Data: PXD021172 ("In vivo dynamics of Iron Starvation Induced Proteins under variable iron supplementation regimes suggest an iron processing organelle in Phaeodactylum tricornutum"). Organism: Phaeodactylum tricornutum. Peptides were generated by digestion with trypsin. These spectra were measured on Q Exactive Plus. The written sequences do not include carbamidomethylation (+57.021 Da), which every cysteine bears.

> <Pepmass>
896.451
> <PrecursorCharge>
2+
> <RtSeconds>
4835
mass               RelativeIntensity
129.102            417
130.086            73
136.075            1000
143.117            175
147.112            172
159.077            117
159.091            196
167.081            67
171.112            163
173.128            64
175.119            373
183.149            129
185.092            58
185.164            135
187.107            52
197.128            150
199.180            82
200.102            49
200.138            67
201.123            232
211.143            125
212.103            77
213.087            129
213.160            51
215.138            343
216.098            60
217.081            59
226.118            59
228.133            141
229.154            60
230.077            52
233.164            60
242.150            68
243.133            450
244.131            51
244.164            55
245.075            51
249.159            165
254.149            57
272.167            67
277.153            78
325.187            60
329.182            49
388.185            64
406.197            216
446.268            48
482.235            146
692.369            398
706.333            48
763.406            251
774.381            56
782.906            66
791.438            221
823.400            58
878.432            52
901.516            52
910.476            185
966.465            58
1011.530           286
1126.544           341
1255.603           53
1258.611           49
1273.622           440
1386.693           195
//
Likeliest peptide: ELYLFDTFAPIGSYR, 99%
Monoisotopic mass: 1790.8879 Da
Matched intensity: 60%
Cleavages seen: 10 of 14
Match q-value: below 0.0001
Taxon: Phaeodactylum tricornutum
Order not fixed by the main ion series: E1-L2, P10-I11, G12-Y14
Fragment ions: 136.075 [Y immonium]; 143.117 [IG-CO internal]; 171.112 [IG internal]; 175.119 [y1]; 183.149 [PI-CO internal]; 211.143 [PI internal]; 215.138 [a2]; 217.081 [DT internal]; 243.133 [b2]; 249.159 [LY-CO internal]; 277.153 [LY internal]; 388.185 [b3-H2O]; 406.197 [b3]; 482.235 [y4]; 692.369 [y6]; 763.406 [y7]; 910.476 [y8]; 1011.530 [y9]; 1126.544 [y10]; 1255.603 [y11-H2O]; 1273.622 [y11]; 1386.693 [y12]